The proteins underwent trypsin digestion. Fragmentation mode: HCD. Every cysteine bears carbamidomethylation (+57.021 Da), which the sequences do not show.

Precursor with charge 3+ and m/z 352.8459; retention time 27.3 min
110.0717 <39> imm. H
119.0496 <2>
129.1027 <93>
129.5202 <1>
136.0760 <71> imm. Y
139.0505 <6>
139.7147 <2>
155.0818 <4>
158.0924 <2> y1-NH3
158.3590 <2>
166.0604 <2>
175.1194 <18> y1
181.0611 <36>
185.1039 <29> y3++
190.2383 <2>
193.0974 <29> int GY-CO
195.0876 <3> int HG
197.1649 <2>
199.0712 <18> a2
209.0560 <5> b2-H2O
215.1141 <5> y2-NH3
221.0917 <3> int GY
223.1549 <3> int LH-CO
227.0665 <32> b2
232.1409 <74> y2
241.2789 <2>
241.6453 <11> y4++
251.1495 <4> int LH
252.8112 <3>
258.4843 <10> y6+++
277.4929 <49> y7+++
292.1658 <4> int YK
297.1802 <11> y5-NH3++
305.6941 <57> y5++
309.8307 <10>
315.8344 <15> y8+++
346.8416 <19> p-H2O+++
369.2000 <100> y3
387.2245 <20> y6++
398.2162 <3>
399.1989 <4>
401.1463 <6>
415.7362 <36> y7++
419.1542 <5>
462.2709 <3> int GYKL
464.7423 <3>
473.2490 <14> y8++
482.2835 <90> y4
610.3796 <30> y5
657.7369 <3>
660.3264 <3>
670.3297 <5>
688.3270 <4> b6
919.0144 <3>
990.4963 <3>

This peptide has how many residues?
Peptide length = 9 residues.

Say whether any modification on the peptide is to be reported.
Yes, the peptide has cyclisation to pyroglutamate on the N-terminus.

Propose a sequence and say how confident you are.
* [-17.0265]-QDGYKLHGR, probability 0.99